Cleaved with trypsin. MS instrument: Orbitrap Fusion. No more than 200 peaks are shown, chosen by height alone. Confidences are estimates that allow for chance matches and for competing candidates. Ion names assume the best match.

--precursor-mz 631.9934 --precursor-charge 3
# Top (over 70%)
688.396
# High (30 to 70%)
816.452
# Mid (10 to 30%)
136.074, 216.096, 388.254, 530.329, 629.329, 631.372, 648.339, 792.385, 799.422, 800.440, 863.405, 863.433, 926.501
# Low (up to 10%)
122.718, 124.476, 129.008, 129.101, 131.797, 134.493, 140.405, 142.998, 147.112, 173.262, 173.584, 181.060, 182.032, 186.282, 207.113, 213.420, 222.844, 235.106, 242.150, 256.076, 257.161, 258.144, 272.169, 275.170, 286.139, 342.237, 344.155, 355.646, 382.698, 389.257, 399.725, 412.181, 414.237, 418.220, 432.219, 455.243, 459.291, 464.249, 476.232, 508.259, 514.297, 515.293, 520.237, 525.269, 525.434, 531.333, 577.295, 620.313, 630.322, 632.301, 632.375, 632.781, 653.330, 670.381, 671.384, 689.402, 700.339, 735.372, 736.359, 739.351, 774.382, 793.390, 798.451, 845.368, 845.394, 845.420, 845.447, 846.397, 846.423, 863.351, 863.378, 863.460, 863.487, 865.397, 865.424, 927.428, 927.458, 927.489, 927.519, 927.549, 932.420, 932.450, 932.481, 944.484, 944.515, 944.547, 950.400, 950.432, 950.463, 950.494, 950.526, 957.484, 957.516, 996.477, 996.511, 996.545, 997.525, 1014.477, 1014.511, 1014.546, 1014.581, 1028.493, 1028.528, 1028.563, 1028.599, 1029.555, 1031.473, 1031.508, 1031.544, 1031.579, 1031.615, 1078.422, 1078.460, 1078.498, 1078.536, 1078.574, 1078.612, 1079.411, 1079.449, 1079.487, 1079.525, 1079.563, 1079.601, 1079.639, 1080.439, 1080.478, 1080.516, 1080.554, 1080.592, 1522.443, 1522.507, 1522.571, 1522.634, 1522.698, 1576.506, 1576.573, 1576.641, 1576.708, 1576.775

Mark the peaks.
147.112 is y(1), 275.170 is y(2), 388.254 is y(3), 459.291 is y(4), 530.329 is y(5), 688.396 is y(7), 816.452 is y(8), 944.515 is y(9), 1031.544 is y(10), 216.096 is b(2), 514.297 is b(5), 629.329 is b(6), 792.385 is b(7), 863.433 is b(8), 432.219 is b(8)^2, 950.463 is b(9), 1078.498 is b(10), 129.101 is y(1)-H2O, 257.161 is y(2)-H2O, 258.144 is y(2)-NH3, 670.381 is y(7)-H2O, 798.451 is y(8)-H2O, 799.422 is y(8)-NH3, 399.725 is y(8)-H2O^2, 926.501 is y(9)-H2O, 927.489 is y(9)-NH3, 464.249 is y(9)-NH3^2, 1014.511 is y(10)-NH3, 774.382 is b(7)-H2O, 845.420 is b(8)-H2O, 932.450 is b(9)-H2O, 865.424 is b(17)-H2O^2, 207.113 is internal-YA-CO, 235.106 is internal-YA, 242.150 is internal-LQ, 286.139 is internal-GLD, 344.155 is internal-SQQ, 136.074 is imm. Y, 389.257 is y(3) M+1, 531.333 is y(5) M+1, 671.384 is y(7)-H2O M+1, 689.402 is y(7) M+1, 793.390 is b(7) M+1, 846.423 is b(8)-H2O M+1

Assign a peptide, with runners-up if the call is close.
SQKGLDYASQQGTAALQK - 99%